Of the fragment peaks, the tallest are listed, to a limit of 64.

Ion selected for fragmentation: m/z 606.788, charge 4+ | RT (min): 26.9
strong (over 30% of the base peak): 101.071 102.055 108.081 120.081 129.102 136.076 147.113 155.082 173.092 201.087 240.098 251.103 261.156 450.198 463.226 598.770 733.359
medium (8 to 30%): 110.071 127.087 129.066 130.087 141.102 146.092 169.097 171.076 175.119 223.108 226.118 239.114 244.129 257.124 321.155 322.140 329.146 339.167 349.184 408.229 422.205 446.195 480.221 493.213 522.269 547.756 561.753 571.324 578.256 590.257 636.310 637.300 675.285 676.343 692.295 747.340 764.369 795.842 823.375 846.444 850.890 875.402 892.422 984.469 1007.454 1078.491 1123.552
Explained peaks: Imm-Q (101.071); Imm-E (102.055); Imm-H (110.071); Imm-Y (136.076); a(2) (173.092); y(1) (175.119); b(2) (201.087); b(3) (329.146); y(3) (349.184); y(4)-NH3 (446.195); y(4) (463.226); y(6) (676.343); y(7) (733.359); y(8) (846.444); y(15)²⁺ (850.890); y(18)²⁺ (984.469); y(10) (1123.552)
Candidate sequences:
  AEQQPAVSTHDHNYLGNVNSSR (secure)
Chemical formula: C100H154N34O37
Share of listed intensity explained: 32%
Protein match: BRWD3 (BRWD3, Q9VC96)
Precursor neutral mass: 2423.123 Da
Order not shown by the fragments: A1-E2, P5-V7, S8-H12, N13-Y14, N17-V18

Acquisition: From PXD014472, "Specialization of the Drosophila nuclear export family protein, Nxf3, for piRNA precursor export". Organism: Drosophila melanogaster. The sample: strain: w1118; material: ovary; genotype: wild type (control); time: 3-5 days old; treatment: Nxf3 immunoprecipitation; extract: anti-Nxf3 immunoprecipitate, on-bead trypsin digest. Digestion: trypsin. Run on Q Exactive HF, fragmented with HCD.